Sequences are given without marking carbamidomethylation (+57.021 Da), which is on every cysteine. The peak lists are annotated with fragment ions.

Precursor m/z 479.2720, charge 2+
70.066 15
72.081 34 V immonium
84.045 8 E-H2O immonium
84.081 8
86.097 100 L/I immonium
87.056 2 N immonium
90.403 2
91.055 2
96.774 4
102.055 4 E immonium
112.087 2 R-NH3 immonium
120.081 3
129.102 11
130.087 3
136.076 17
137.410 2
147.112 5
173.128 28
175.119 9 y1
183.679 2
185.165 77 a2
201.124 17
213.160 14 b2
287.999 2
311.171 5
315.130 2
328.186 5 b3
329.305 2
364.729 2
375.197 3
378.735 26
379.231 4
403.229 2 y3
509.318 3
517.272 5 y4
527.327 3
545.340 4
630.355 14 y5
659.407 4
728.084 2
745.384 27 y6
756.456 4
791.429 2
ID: LVDLNVER (firm, 99%)
Modified residues: none
Elemental formula: C41H72N12O14
Monoisotopic mass: 956.5291 Da
Matched intensity: 62%
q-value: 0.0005
Source protein: Uncharacterized protein YwpF (ywpF, P94588)
Location: 6-13
Protein's organism: Bacillus subtilis
Neutral mass: 956.529 Da

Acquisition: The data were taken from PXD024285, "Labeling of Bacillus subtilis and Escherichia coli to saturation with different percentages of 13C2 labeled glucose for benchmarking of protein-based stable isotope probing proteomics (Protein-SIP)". Species listed for the study: Escherichia coli and Bacillus subtilis subsp. subtilis 6051-HGW. Experimental condition: strain: ATCC 6051; material: cells; medium: Bacillus minimal medium with glucose; treatment: glucose-2-13C labeling; dose: 0% 13C2 glucose (natural abundance). Digestion protease: trypsin. Which instrument and fragmentation? Q Exactive Plus and HCD.